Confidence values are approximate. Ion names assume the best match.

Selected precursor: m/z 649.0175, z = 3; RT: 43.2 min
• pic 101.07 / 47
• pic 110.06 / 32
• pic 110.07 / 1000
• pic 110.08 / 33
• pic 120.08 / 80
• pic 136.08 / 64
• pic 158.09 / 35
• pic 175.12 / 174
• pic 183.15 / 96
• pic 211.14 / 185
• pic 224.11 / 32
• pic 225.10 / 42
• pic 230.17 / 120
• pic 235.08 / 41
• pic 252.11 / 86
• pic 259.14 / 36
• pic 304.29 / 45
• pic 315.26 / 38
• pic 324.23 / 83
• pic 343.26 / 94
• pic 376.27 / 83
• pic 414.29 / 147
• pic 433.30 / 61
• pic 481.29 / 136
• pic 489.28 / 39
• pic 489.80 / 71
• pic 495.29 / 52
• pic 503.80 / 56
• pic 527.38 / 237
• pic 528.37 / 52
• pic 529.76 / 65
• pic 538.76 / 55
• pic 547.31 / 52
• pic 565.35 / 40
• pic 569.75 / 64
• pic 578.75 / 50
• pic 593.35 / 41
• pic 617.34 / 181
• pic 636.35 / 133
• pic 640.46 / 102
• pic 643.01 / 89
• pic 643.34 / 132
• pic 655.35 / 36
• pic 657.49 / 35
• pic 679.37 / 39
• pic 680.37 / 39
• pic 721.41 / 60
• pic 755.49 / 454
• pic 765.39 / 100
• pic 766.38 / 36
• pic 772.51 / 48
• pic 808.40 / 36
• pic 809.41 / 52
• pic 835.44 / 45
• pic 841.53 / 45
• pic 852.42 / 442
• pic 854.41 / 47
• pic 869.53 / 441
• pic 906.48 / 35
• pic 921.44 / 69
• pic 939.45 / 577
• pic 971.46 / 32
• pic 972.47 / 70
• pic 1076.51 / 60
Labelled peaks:
110.07 immonium H
120.08 immonium F
158.09 y1-NH3
175.12 y1
224.11 int. NH-CO
225.10 int. HS
230.17 tag ion
252.11 int. NH
259.14 y2-NH3
315.26 a1
343.26 b1
414.29 b2
489.28 y4
495.29 b7-NH3++
503.80 b7++
527.38 b3
529.76 y9-H2O++
538.76 y9++
547.31 b8++
636.35 y5
640.46 b4
643.01 precursor-H2O+++
643.34 precursor-NH3+++
655.35 b10++
755.49 b5
765.39 y6
766.38 y13++
835.44 b13++
841.53 a6
852.42 y7
869.53 b6
921.44 y8-H2O
939.45 y8
1076.51 y9
ID: [TMT6plex]-LALLDNHSSEFNVTR
P(correct): 0.99
Runners-up: none
Modified residues: a TMT 6/10/11-plex tag on the N-terminus | Molecular formula: C82[13C]4H138N23[15N]O27 | Theoretical neutral mass: 1944.0268 Da | Backbone bonds with an ion: 13 of 14 | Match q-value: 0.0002 | From protein: Lon protease homolog, mitochondrial (Lonp1, Q924S5) | Position in protein: 435-449 | Precursor neutral mass: 1944.031 Da | Stretches of unproven order: N12-V13

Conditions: Species: Rattus norvegicus. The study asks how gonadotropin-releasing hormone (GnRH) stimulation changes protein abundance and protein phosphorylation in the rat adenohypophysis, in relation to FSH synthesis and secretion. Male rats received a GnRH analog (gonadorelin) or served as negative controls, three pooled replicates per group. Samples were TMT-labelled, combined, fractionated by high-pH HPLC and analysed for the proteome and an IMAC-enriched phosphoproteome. Experimental condition: material: adenohypophysis; multiplexed conditions: negative control and GnRH (gonadorelin) treated. The proteins were cleaved with trypsin. Precursors were fragmented using HCD; instrument: Q Exactive HF.